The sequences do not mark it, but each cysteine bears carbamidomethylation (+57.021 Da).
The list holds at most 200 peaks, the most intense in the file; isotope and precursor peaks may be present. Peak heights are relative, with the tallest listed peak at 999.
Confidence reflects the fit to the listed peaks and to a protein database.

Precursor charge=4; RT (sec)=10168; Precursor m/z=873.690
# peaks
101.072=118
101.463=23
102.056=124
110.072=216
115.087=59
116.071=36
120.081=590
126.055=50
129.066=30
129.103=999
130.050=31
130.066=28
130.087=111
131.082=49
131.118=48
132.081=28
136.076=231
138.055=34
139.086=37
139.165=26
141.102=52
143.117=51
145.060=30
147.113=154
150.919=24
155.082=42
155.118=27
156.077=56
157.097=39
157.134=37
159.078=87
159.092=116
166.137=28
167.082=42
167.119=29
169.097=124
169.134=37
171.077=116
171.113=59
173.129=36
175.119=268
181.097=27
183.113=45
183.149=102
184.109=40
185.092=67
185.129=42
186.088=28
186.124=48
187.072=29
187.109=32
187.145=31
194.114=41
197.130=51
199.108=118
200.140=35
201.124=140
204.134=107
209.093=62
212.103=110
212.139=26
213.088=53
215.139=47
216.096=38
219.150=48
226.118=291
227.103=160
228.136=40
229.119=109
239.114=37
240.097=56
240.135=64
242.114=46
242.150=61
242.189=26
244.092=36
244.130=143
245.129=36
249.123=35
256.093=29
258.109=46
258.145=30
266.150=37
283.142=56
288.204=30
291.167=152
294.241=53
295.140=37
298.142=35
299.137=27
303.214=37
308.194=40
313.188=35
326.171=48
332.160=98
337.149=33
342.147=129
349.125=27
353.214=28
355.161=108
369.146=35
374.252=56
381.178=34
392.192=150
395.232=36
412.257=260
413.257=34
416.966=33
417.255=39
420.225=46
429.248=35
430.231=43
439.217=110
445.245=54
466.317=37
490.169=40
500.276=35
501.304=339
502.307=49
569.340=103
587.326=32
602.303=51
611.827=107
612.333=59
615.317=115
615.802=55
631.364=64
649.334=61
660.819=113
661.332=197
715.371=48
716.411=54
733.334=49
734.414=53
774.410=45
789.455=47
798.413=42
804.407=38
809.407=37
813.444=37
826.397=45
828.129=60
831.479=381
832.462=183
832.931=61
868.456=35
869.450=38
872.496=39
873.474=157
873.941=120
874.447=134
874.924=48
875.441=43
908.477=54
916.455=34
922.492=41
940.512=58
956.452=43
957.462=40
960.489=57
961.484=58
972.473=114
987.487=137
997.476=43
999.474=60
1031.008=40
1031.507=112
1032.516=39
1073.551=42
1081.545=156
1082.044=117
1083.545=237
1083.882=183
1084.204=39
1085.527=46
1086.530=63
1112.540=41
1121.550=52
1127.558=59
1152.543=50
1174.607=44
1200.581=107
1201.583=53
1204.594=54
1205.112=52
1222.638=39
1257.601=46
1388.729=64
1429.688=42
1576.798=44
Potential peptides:
#1 KDPEQEVEKFVTSN[Deamidated]TQELGKDKWLCPLSGK: possible
#2 KDPEQEVEKFVTSNTQ[Deamidated]ELGKDKWLCPLSGK: unlikely
#3 KDPEQEVEKFVTSNTQELGKDKWLCPLSGK isolated at M+1: unlikely
Precursor neutral mass: 3490.731 Da
What each peak is, assuming the first: {"101.07": "imm(Q)", "102.06": "imm(E)", "120.08": "imm(F)", "129.10": "y1-H2O", "130.09": "y1-NH3", "147.11": "y1", "159.09": "imm(W)", "186.12": "y2-H2O", "187.11": "y2-NH3", "194.11": "y4-NH3^2", "204.13": "y2", "226.12": "b2-H2O", "227.10": "b2-NH3", "240.14": "int. LSG-H2O", "242.15": "y5-H2O^2", "244.13": "b2", "258.15": "int. LSG", "291.17": "y3", "313.19": "a3", "355.16": "b6-H2O^2", "429.25": "int. GKDK", "501.30": "y5", "502.31": "y5 13C", "602.30": "y10^2", "615.80": "b10^2", "661.33": "y6", "774.41": "y7", "826.40": "b7", "869.45": "p-NH3^4", "922.49": "y24^3", "960.49": "y8", "961.48": "y8 13C", "1031.51": "y18^2", "1083.55": "b9", "1205.11": "y21^2", "1257.60": "b22-H2O^2", "1388.73": "y12"}

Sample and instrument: Organism(s): Homo sapiens. Conditions of this sample: material: peripheral blood mononuclear cells; treatment: inflammatory stimulation; extract: nuclear proteins; method: Q Exactive LC-MS/MS. Proteolysis was carried out with trypsin. Fragmentation: HCD.